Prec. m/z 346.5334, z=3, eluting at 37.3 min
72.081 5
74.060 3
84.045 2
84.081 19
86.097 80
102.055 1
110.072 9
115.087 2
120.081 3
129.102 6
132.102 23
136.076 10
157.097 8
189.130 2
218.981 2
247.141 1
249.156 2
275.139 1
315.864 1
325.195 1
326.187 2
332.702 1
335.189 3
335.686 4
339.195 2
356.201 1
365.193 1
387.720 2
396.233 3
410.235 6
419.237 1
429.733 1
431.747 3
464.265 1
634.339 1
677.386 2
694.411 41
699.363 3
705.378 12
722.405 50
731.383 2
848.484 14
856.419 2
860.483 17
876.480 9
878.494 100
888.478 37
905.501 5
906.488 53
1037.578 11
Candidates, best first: {"SPRRPGAPSL": "confident, 99%"}
PTMs: none; Chemical formula: C44H76N16O13; Monoisotopic mass: 1036.5778 Da; Mass error: +0.6 ppm; Intensity explained: 74%; Source protein: DDB1- and CUL4-associated factor 10 (DCAF10, Q5QP82); Protein positions: 53-62
Interpreted peaks: 132.102: y1 +L, 326.187: b6++, 722.405: b7 +A, 410.235: b8++ +P, 906.488: b9 +S, 634.339: b6-NH3, 705.378: b7-NH3, 888.478: b9-H2O, 157.097: a2, 694.411: a7, 878.494: a9, 1037.578: p, 86.097: imm(L/I)

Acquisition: Source species: Homo sapiens. Protease digestion: not performed. Acquisition instrument: orbitrap.